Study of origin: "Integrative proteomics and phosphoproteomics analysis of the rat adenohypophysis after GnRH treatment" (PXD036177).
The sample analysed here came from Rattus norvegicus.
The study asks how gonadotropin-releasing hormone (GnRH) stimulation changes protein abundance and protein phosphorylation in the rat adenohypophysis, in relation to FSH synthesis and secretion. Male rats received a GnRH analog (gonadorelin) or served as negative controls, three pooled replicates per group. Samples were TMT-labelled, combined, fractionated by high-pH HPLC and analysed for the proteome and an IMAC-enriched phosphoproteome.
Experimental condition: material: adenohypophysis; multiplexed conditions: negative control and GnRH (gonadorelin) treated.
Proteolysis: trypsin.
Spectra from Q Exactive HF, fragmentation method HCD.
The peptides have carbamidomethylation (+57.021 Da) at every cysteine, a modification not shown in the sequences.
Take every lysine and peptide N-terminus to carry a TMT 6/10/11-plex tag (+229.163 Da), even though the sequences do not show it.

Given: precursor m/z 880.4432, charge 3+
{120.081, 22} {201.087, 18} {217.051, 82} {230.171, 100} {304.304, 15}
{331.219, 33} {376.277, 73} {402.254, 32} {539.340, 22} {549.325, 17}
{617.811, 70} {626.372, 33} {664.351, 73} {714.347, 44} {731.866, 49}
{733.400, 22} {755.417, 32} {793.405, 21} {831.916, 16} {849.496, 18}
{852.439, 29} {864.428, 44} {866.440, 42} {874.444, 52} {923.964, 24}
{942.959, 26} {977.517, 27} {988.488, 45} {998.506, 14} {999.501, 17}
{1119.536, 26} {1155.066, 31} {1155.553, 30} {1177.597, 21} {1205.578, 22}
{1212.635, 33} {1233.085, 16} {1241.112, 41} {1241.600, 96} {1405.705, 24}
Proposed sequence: TAFDEAIAELDTLNEESYK plus a sodium ion in place of a proton (+21.982 Da), site not determined
Probability: 90%
Protein match: 14-3-3 protein beta/alpha (Ywhab, P35213)
Observed mass: 2638.308 Da
Labelled peaks:
y1: 376.277
y2: 539.340
y3: 626.372
y4: 755.417
y6: 998.506
y8: 1212.635
y10++: 731.866
y12++: 831.916
y14++: 923.964
y15++: 988.488
y17++: 1119.536
y18++: 1155.066
b1: 331.219
b2: 402.254
b3: 549.325
b4: 664.351
b5: 793.405
b6: 864.428
b7: 977.517
b9: 1177.597
y5-H2O: 866.440
prec-H2O+++: 874.444
int(EA): 201.087
immonium F: 120.081
intact tag: 230.171
y6 M+1: 999.501